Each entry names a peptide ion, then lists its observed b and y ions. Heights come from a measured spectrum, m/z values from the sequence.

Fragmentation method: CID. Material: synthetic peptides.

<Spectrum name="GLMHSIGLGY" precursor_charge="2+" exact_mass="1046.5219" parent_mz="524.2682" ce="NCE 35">
<x>877.424 866.455 809.434 746.383 696.350 639.328 609.324 439.212 433.731 409.208 405.221 352.187 239.103 182.081 171.113</x>
<intensity>0.06 0.35 1.00 0.03 0.12 0.24 0.03 0.05 0.10 0.14 0.02 0.06 0.60 0.20 0.02</intensity>
<label>"y8" "b9" "b8" "y7" "b7" "b6" "y6" "b4" "b9^2+" "y4" "b8^2+" "y3" "y2" "y1" "b2"</label>
</Spectrum>

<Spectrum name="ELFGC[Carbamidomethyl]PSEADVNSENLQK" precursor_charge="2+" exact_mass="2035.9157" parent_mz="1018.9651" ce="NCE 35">
<x>1890.817 1762.759 1649.675 1647.728 1590.706 1535.632 1430.676 1406.589 1333.623 1319.557 1246.591 1205.514 1117.548 1106.446 1046.511 991.419 931.484 920.382 897.902 832.416 824.368 795.857 791.339 718.373 715.842 631.341 607.254 502.298 390.202 388.255</x>
<intensity>0.02 0.02 0.02 0.08 0.03 0.03 1.00 0.01 0.05 0.05 0.13 0.10 0.40 0.06 0.24 0.07 0.12 0.07 0.26 0.28 0.16 0.09 0.04 0.15 0.13 0.04 0.08 0.07 0.01 0.02</intensity>
<label>"b17" "b16" "b15" "y15" "y14" "b14" "y13" "b13" "y12" "b12" "y11" "b11" "y10" "b10" "y9" "b9" "y8" "b8" "y16^2+" "y7" "y15^2+" "y14^2+" "b7" "y6" "y13^2+" "y5" "b5" "y4" "b3" "y3"</label>
</Spectrum>

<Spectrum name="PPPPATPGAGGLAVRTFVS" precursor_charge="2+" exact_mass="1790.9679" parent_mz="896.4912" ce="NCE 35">
<x>1597.870 1500.817 1332.727 1231.679 1006.568 847.965 843.436 799.438 794.436 779.441 750.912 616.343</x>
<intensity>0.06 0.02 0.01 0.11 0.01 0.36 0.03 1.00 0.02 0.01 0.04 0.02</intensity>
<label>"y17" "y16" "y14" "y13" "y10" "y18^2+" "b10" "y17^2+" "b17^2+" "y7" "y16^2+" "y13^2+"</label>
</Spectrum>

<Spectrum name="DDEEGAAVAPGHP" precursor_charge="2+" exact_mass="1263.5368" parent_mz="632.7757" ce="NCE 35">
<x>1149.517 905.448 858.348 787.310 776.405 719.383 688.242 648.346 617.205 577.309 575.262 546.168 517.749 489.146 478.241 407.204 360.104 310.151 253.130</x>
<intensity>0.02 0.03 1.00 0.71 0.09 0.03 0.18 0.18 0.11 0.23 0.02 0.02 0.02 0.04 0.85 0.97 0.01 0.02 0.02</intensity>
<label>"y12" "y10" "b9" "b8" "y9" "y8" "b7" "y7" "b6" "y6" "y12^2+" "b5" "y11^2+" "b4" "y5" "y4" "b3" "y3" "y2"</label>
</Spectrum>

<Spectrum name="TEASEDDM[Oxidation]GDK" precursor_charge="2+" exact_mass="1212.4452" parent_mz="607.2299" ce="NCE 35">
<x>1067.347 983.362 952.320 912.325 895.299 825.293 748.263 696.250 633.236 581.224 556.706 518.209 492.185 466.197 456.666 389.167 319.161 302.135 262.140 231.098</x>
<intensity>0.13 1.00 0.06 0.40 0.04 0.17 0.06 0.19 0.05 0.23 0.09 0.11 0.21 0.07 0.05 0.06 0.04 0.10 0.04 0.28</intensity>
<label>"b10" "y9" "b9" "y8" "b8" "y7" "b7" "y6" "b6" "y5" "y10^2+" "b5" "y9^2+" "y4" "y8^2+" "b4" "y3" "b3" "y2" "b2"</label>
</Spectrum>

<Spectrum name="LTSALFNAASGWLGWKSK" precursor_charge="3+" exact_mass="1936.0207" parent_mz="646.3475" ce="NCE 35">
<x>912.476 861.952 818.441 782.917 726.375 652.841 486.292 215.139</x>
<intensity>0.10 1.00 0.09 0.15 0.23 0.01 0.02 0.04</intensity>
<label>"y17^2+" "y16^2+" "b8" "y14^2+" "y13^2+" "y12^2+" "b5" "b2"</label>
</Spectrum>

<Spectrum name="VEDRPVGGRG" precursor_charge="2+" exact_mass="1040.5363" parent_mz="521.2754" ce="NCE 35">
<x>810.410 753.389 696.367 542.305 500.246 483.759 471.741 445.252 407.220 349.706 346.183 344.145 271.656 229.118</x>
<intensity>0.02 0.02 0.04 0.27 0.12 0.09 0.03 0.02 1.00 0.71 0.04 0.01 0.02 0.02</intensity>
<label>"b8" "b7" "b6" "y6" "b4" "b9^2+" "y9^2+" "y5" "y8^2+" "y7^2+" "y4" "b3" "y6^2+" "b2"</label>
</Spectrum>

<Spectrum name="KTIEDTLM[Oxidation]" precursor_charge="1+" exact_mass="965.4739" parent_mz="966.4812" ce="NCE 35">
<x>838.386 801.435 737.339 688.351 624.255 587.304 472.277 380.185</x>
<intensity>0.05 1.00 0.03 0.15 0.03 0.31 0.06 0.01</intensity>
<label>"y7" "b7" "y6" "b6" "y5" "b5" "b4" "y3"</label>
</Spectrum>

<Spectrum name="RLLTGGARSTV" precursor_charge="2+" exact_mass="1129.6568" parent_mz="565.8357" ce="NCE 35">
<x>974.563 861.479 748.395 669.404 647.347 598.367 541.346 533.304 507.296 484.324 456.772 413.256 383.277 270.192</x>
<intensity>0.47 0.35 0.29 0.29 0.18 0.12 0.18 0.12 1.00 0.12 0.24 0.76 0.18 0.12</intensity>
<label>"y10" "y9" "y8" "b7" "y7" "b6" "b5" "y5" "b10^2+" "b4" "b9^2+" "b8^2+" "b3" "b2"</label>
</Spectrum>

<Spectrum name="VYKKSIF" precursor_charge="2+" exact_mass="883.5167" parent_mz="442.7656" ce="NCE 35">
<x>785.456 719.445 622.392 606.361 519.329 494.297 393.231 391.234 360.226 311.700 303.684 279.170 263.139 166.086</x>
<intensity>0.19 0.28 1.00 0.04 0.03 0.17 0.56 0.03 0.24 0.04 0.01 0.06 0.17 0.23</intensity>
<label>"y6" "b6" "y5" "b5" "b4" "y4" "y6^2+" "b3" "b6^2+" "y5^2+" "b5^2+" "y2" "b2" "y1"</label>
</Spectrum>

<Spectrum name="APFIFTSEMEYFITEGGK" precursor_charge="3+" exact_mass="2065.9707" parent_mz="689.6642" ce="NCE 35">
<x>1463.655 1316.587 1174.545 1153.523 1043.504 1024.481 998.474 949.948 914.462 893.440 876.413 819.871 764.398 751.398 746.337 695.813 677.366 652.297 604.330 587.776 576.318 522.256 491.246 457.735 429.250 390.198 376.203 316.166 302.669 261.156</x>
<intensity>0.02 0.05 0.02 0.16 0.08 0.07 0.02 0.04 0.43 0.08 0.11 0.10 0.06 0.71 0.04 0.06 1.00 0.09 0.75 0.14 0.21 0.05 0.57 0.30 0.13 0.17 0.14 0.03 0.03 0.12</intensity>
<label>"b12" "b11" "y10" "b10" "y9" "b9" "y17^2+" "y16^2+" "y8" "b8" "y15^2+" "y14^2+" "b7" "y7" "y13^2+" "y12^2+" "b6" "y11^2+" "y6" "y10^2+" "b5" "y9^2+" "y5" "y8^2+" "b4" "y4" "y7^2+" "b3" "y6^2+" "y3"</label>
</Spectrum>

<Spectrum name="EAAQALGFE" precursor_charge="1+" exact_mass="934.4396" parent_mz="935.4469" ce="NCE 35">
<x>788.394 735.367 664.330 641.325 584.304 536.271 471.220 465.234 400.183</x>
<intensity>1.00 0.09 0.11 0.18 0.28 0.13 0.10 0.05 0.03</intensity>
<label>"b8" "y7" "y6" "b7" "b6" "y5" "b5" "y4" "b4"</label>
</Spectrum>